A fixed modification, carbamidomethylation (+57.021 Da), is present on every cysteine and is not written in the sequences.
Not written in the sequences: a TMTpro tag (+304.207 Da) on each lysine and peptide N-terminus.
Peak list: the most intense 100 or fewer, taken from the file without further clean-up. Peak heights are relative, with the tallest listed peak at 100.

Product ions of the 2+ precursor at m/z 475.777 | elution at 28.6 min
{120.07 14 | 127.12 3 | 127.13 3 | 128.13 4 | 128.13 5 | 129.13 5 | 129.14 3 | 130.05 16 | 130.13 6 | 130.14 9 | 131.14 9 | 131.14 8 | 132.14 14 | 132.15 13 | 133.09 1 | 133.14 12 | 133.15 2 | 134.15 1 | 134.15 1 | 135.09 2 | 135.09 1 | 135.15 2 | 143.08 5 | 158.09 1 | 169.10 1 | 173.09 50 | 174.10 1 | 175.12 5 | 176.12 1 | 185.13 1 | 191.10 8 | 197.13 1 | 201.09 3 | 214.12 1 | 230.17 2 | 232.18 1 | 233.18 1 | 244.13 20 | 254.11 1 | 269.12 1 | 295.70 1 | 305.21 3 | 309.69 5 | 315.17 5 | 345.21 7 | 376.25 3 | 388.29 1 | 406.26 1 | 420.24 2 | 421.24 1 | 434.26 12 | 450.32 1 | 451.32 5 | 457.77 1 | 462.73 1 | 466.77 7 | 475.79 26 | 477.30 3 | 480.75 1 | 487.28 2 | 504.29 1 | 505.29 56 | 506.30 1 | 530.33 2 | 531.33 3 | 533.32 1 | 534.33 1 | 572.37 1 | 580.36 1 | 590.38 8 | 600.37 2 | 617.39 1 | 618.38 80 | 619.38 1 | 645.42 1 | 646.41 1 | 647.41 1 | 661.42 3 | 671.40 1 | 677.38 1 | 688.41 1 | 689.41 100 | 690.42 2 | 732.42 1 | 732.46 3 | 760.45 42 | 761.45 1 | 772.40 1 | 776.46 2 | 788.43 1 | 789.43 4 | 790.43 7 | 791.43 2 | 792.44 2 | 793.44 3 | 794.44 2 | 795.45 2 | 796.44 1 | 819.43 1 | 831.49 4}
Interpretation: EAIAAAT 50%; alternatively EALAAAT 50%
Measured neutral mass: 949.539 Da
Matched peaks (first sequence): 120.07 y1, 191.10 y2, 434.26 b1, 505.29 b2, 618.38 b3, 689.41 b4, 760.45 b5, 831.49 b6, 173.09 y2-H2O, 244.13 y3-H2O, 315.17 y4-H2O, 487.28 b2-H2O, 600.37 b3-H2O, 671.40 b4-H2O, 406.26 a1, 590.38 a3, 661.42 a4, 466.77 parent-H2O^2, 143.08 internal AA, 185.13 internal AI, 214.12 internal AAA, 305.21 intact tag, 127.12 tag reporter, 127.13 tag reporter, 128.13 tag reporter, 128.13 tag reporter, 129.13 tag reporter, 129.14 tag reporter, 130.13 tag reporter, 130.14 tag reporter, 131.14 tag reporter, 131.14 tag reporter, 132.14 tag reporter, 132.15 tag reporter, 133.14 tag reporter, 133.15 tag reporter, 134.15 tag reporter, 134.15 tag reporter, 135.15 tag reporter, 174.10 y2-H2O isotope, 506.30 b2 isotope, 619.38 b3 isotope, 690.42 b4 isotope, 761.45 b5 isotope

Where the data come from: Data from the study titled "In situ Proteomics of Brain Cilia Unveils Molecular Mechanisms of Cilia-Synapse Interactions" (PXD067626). Species: Mus musculus. The sample: extract: streptavidin-enriched biotinylated proteins; fraction: fraction 1. The protease here was trypsin. Fragmentation was carried out by HCD.